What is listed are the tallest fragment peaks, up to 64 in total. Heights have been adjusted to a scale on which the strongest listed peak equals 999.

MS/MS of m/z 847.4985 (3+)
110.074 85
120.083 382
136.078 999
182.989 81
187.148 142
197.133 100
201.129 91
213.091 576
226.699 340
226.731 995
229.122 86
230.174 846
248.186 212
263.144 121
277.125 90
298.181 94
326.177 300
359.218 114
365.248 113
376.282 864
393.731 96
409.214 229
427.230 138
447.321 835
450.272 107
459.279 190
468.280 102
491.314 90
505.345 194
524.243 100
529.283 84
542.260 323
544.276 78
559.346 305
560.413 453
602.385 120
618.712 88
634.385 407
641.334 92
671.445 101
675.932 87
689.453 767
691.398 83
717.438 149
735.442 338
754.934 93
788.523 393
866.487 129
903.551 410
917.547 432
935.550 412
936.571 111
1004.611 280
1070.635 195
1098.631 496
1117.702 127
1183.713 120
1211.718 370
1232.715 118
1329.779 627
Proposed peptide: K(+229.16)FETLSYLPDLTDVELAK(+229.16), probability 0.98
Modifications: a TMT 6/10/11-plex tag on K1 and a TMT 6/10/11-plex tag on K18; Molecular formula: C112[13C]8H192N22[15N]2O35; Precursor mass error: +21.5 ppm; Bond coverage: 15 of 17; Neutral mass: 2539.474 Da
Annotated peaks:
m/z 120.08: immonium F
m/z 136.08: immonium Y
m/z 201.13: int. LS
m/z 213.09: int. PD
m/z 229.12: int. DL
m/z 230.17: whole tag
m/z 277.13: int. FE
m/z 326.18: int. LPD
m/z 359.22: b4-H2O 2+
m/z 376.28: y1
m/z 427.23: int. PDLT
m/z 447.32: y2
m/z 459.28: b6-H2O 2+
m/z 468.28: b6 2+
m/z 505.35: b2
m/z 542.26: int. PDLTD
m/z 559.35: y8 2+
m/z 560.41: y3
m/z 634.39: b3
m/z 641.33: int. PDLTDV
m/z 671.45: y4-H2O
m/z 689.45: y4
m/z 717.44: b4-H2O
m/z 735.44: b4
m/z 788.52: y5
m/z 903.55: y6
m/z 917.55: b6-H2O
m/z 935.55: b6
m/z 1004.61: y7
m/z 1070.64: a7
m/z 1098.63: b7
m/z 1117.70: y8
m/z 1183.71: a8
m/z 1211.72: b8
m/z 1232.72: y9
m/z 1329.78: y10

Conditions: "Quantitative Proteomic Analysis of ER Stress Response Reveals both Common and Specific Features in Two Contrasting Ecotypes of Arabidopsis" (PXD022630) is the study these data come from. Sampled organism(s): Arabidopsis thaliana. Sample details: material: whole seedlings. The peptides come from proteins digested with trypsin. For these measurements the instrument was Q Exactive and fragmentation was done by HCD.